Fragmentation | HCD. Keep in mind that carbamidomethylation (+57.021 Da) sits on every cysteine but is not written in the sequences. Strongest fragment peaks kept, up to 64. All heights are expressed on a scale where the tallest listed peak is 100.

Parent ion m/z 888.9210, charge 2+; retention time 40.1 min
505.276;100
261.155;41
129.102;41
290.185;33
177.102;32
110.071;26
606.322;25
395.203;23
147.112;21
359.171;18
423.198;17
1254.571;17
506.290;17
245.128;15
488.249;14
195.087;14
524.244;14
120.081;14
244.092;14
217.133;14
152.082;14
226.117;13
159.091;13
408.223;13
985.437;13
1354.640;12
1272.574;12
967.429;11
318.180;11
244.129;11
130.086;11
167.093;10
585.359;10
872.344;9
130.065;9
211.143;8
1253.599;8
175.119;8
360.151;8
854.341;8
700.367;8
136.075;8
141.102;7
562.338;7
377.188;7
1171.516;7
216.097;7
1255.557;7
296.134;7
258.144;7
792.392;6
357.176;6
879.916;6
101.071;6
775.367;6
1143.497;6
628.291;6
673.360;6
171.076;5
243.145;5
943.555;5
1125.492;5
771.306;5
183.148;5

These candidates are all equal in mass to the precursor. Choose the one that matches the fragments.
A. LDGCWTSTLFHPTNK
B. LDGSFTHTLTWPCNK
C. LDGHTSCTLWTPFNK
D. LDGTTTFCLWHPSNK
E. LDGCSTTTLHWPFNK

C = LDGHTSCTLWTPFNK.

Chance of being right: 99%
Fragment annotation: 110.071 [Imm-H], 120.081 [Imm-F], 129.102 [y1-H2O], 130.086 [y1-NH3], 147.112 [y1], 159.091 [Imm-W], 167.093 [int(GH-CO)], 195.087 [int(GH)], 217.133 [int(PF-CO)], 243.145 [y2-H2O], 244.129 [y2-NH3], 245.128 [int(PF)], 258.144 [a3], 261.155 [y2], 296.134 [int(GHT)], 359.171 [int(PFN)], 395.203 [a4], 408.223 [y3], 423.198 [b4], 488.249 [y4-NH3], 505.276 [y4], 524.244 [b5], 606.322 [y5], 771.306 [b7], 775.367 [y6-NH3], 854.341 [b8-H2O], 879.916 [precursor-H2O^2], 967.429 [b9-H2O], 985.437 [b9], 1171.516 [b10], 1253.599 [y10], 1272.574 [b11], 1354.640 [y11]